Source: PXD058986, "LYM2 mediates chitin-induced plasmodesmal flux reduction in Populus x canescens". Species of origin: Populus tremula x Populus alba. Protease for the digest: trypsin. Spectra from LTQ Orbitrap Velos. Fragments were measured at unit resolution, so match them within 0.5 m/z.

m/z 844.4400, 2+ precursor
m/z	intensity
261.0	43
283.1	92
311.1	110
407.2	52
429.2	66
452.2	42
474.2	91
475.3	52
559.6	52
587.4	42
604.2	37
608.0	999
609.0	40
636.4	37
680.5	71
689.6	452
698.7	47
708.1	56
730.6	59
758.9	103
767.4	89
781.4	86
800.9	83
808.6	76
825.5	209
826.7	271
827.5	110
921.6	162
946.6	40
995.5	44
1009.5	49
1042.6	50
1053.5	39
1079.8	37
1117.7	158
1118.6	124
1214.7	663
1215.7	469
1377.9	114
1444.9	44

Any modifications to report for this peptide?
No, none to report.

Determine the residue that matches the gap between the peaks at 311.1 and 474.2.
A difference of 163.1 is observed; it matches tyrosine (Y), residue mass 163.1.

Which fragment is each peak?
a2+ 283.1
b2+ 311.1
y3+ 407.2
b3+ 474.2
y11++ 559.6
y12++ 608.0
y6+ 680.5
y13++ 689.6
b6+ 767.4
y9+ 921.6
y11+ 1117.7
y11+ 13C 1118.6
y12+ 1214.7
y12+ 13C 1215.7
y13+ 1377.9
b13+ 1444.9

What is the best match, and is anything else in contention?
1) FYYPPVAAVSVSYPK: very high, 99%

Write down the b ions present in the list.
b2, b3, b6 and b13.

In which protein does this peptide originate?
Protoporphyrinogen oxidase (POPTR_002G186300, B9GTA7, Populus trichocarpa), residues 366 to 380; number of other genes with the same peptide: 1.